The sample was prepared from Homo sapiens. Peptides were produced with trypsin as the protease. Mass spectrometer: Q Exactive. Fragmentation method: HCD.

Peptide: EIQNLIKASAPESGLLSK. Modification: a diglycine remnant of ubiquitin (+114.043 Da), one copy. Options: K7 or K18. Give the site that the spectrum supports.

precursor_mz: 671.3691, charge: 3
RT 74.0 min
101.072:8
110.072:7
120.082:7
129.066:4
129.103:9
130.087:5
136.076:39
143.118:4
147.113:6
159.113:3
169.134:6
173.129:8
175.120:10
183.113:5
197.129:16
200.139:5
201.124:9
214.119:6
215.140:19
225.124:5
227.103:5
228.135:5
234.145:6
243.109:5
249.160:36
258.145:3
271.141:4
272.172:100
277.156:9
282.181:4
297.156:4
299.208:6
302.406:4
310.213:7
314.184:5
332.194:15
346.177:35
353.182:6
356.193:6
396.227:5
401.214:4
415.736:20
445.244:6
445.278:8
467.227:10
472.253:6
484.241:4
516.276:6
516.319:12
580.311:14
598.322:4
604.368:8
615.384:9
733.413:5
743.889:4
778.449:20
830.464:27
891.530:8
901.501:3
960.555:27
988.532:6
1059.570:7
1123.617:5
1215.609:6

With the modification on K7 there is a fit to y(8)++ at 415.736, y(6) at 604.368 and y(8) at 830.464; with it on K18 there is not. The residue carrying it is K7: EIQNLIK(gg)ASAPESGLLSK.

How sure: probable, 90%
Peak labels:
| m/z | ion |
|---|---|
| 147.113 | y(1) |
| 234.145 | y(2) |
| 604.368 | y(6) |
| 733.413 | y(7) |
| 830.464 | y(8) |
| 415.736 | y(8)++ |
| 901.501 | y(9) |
| 988.532 | y(10) |
| 1059.570 | y(11) |
| 598.322 | b(5) |
| 129.103 | y(1)-H2O |
| 130.087 | y(1)-NH3 |
| 225.124 | b(2)-H2O |
| 353.182 | b(3)-H2O |
| 467.227 | b(4)-H2O |
| 580.311 | b(5)-H2O |
| 215.140 | a(2) |
| 258.145 | internal SGL |
| 356.193 | internal IQN |
| 401.214 | internal K(gg)AS |
| 472.253 | internal K(gg)ASA |
| 484.241 | internal PESGL |
| 101.072 | immonium Q |